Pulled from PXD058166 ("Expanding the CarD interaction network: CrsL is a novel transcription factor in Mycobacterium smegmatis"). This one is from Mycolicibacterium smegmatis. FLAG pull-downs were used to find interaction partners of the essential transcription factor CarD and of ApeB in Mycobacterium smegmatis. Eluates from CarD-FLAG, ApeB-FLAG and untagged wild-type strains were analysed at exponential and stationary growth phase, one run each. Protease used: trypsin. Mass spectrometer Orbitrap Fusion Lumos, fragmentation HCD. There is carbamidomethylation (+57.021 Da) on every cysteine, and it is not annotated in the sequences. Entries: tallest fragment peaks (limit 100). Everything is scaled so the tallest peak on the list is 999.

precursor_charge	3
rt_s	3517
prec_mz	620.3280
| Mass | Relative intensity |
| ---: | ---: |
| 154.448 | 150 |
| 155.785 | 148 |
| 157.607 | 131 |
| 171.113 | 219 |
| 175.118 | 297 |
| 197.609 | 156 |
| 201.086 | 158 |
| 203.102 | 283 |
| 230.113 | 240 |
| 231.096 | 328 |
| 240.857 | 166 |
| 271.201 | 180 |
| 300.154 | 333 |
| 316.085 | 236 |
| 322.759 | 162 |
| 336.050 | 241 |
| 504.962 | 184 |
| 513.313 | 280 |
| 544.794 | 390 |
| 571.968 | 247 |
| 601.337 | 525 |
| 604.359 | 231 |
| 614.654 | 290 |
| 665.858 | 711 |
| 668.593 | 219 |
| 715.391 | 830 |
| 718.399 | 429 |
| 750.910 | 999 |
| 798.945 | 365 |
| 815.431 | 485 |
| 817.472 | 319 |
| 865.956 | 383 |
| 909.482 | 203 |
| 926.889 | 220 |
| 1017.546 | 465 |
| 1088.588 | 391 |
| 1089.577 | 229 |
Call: GATEAVEIAEAVNGMLKR, very strong, 99%
Calculated monoisotopic mass: 1857.9618 Da | Precursor mass error: +0.2 ppm | Share of listed intensity explained: 70% | Bonds covered: 12 of 17 | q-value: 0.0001 | Organism: Mycolicibacterium smegmatis | Observed mass: 1857.962 Da | Order not shown by the fragments: G1-A2, E10-A11, G14-K17
Assignments:
175.118	y1 +R
604.359	y5
718.399	y6 +N
817.472	y7 +V
1017.546	y9 +EA
1088.588	y10 +A
544.794	y10^2+
601.337	y11^2+ +I
665.858	y12^2+ +E
715.391	y13^2+ +V
750.910	y14^2+ +A
815.431	y15^2+ +E
865.956	y16^2+ +T
230.113	b3 +GAT
614.654	precursor-17^3+
171.113	internal-AV
201.086	internal-EA
203.102	internal-TE-28
231.096	internal-TE
300.154	internal-EAV